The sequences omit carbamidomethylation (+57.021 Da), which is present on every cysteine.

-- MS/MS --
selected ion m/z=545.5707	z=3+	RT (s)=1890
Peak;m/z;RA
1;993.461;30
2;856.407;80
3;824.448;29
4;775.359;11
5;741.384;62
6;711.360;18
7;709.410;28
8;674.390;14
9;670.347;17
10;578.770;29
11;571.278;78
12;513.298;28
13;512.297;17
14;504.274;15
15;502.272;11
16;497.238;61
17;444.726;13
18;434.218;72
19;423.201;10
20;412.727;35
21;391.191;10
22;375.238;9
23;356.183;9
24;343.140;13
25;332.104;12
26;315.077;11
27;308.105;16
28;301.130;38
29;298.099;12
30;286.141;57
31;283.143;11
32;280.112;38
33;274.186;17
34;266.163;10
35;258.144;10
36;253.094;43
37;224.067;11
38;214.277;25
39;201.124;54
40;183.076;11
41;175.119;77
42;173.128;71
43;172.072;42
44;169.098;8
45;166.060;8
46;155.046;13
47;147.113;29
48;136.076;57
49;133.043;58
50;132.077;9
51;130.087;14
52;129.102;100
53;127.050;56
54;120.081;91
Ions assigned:
mz,ion
120.081,imm F
856.407,y7
571.278,y4
175.119,y1
434.218,y3
741.384,y6
497.238,y8++
133.043,imm C(cam)
136.076,imm Y
286.141,y4++
253.094,internal HD
172.072,b2
301.130,internal YH
280.112,internal CF-CO
993.461,y8
578.770,y9++
670.347,y5
274.186,y2
308.105,internal CF
155.046,b2-NH3
332.104,b3
298.099,internal HC
315.077,b3-NH3
423.201,internal HDAV
Best candidate: GNCFYHDAVHCVR (prob. 99%)
Calculated mass: 1633.6878 Da; Precursor error: +1.5 ppm; Backbone bonds with an ion: 11 of 12; Source protein: Uncharacterized protein (DPMN_104686, A0A9D4HDK9); Position in protein: 531-543; Organism: Dreissena polymorpha; Neutral mass: 1633.690 Da; Residues the ladder does not order: G1-N2

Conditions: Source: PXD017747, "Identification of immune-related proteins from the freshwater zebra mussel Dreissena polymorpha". The material is from Dreissena polymorpha. Digest: trypsin. Acquisition was done on Q Exactive HF.